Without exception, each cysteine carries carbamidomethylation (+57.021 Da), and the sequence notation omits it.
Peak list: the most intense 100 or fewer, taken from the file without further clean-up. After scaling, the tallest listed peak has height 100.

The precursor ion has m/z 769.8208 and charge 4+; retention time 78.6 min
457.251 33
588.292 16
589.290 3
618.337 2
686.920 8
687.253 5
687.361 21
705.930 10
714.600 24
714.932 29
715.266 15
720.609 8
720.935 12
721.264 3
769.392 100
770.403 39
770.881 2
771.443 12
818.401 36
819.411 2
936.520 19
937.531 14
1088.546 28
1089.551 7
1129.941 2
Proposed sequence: MMNHGQMMDHGDGHGHGGGNTVMVMPGQR
Match probability: 60%
Precursor neutral mass: 3075.254 Da
Fragment annotation:
- 457.251: y4
- 588.292: y5
- 589.290: y5 M+1
- 686.920: b20+++
- 687.253: b20+++ M+1
- 687.361: y6
- 720.609: b21+++
- 818.401: y7
- 819.411: y7 M+1
- 1129.941: b22++

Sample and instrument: This sample is of Pseudomonas putida KT2440 origin. The sample: strain: PaW85 (KT2440 isogenic); material: whole cells; genotype: rluA deletion; medium: M9 glucose + casamino acids; time: mid-log phase. Digestion of the proteins employed trypsin. What were the spectra measured on? LTQ Orbitrap XL.